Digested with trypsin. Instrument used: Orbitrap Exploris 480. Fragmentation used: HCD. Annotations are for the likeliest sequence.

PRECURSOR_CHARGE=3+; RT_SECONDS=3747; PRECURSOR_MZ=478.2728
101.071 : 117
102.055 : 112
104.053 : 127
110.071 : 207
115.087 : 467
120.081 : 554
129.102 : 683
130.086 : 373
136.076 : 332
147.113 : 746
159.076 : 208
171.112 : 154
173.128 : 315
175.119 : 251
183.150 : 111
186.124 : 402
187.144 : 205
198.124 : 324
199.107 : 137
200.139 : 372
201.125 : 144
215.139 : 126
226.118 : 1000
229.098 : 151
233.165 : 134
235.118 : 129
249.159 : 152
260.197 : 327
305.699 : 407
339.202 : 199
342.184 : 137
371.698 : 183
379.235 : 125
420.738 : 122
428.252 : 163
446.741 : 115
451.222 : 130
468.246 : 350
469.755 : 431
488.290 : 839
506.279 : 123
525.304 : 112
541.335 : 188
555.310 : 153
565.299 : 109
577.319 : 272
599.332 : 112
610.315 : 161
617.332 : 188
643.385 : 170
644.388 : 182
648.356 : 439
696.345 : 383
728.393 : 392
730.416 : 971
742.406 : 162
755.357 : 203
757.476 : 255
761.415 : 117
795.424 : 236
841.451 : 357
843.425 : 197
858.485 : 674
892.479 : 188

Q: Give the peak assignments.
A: y1 147.113, y1-H2O 129.102, F immonium 120.081, y6 648.356, y1-NH3 130.086, y2 260.197, y5 577.319, y7 795.424, b5 541.335, y8 892.479, b4 428.252, b2 171.112, y8^2 446.741, E immonium 102.055

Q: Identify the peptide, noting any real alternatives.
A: IGKEIPFATDTLK
Reliability: 99%

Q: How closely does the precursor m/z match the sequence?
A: Calculation gives m/z 478.2731, hence an error of -0.5 ppm.

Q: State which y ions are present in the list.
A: y1, y2, y5, y6, y7 and y8.

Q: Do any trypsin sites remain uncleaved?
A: missed=1; after K3.

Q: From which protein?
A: Hydrolase (DWX27_04930, A0A415NE22, Bacteroides intestinalis), residues 19 to 31.